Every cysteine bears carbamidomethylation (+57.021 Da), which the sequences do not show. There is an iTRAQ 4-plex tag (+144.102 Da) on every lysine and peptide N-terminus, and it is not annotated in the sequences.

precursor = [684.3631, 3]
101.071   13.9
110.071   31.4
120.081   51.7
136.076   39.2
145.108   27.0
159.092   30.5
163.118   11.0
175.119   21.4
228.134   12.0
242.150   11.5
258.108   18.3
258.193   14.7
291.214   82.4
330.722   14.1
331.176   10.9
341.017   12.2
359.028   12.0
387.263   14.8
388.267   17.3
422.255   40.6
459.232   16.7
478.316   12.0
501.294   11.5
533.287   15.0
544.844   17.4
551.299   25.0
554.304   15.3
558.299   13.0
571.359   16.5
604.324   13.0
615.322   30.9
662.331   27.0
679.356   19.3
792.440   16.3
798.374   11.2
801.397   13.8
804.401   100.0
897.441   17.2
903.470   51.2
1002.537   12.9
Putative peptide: LWGTSDVVQEIQEMK 99%
PTMs: only the fixed ones
Elemental formula: C85[13C]6H147N21[15N]2O28S
Mass error: +1.3 ppm
Explained intensity: 59%
Bond coverage: 10 of 14
Protein match: Solute carrier family 2, facilitated glucose transporter member 3 (Slc2a3, P32037)
Protein positions: 229-243
Species: Mus musculus
Order taken from the database: W2-G3, T4-D6, Q9-E10
Peak annotations: 101.071 immonium Q | 145.108 intact tag | 159.092 immonium W | 228.134 int(VQ) | 242.150 int(IQ) | 258.108 int(QE) | 258.193 b1 | 291.214 y1 | 331.176 y4-18^2 | 422.255 y2 | 501.294 b3 | 533.287 y3-18 | 551.299 y3 | 662.331 y4-17 | 679.356 y4 | 792.440 y5 | 804.401 b6 | 897.441 y14^2 | 903.470 b7 | 1002.537 b8

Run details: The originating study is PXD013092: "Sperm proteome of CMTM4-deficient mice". This one is from Mus musculus. Experimental condition: material: sperm; itraq mix: Cmtm4 knockout and wild type. Proteins were digested with trypsin. Mass spectrometer: Q Exactive.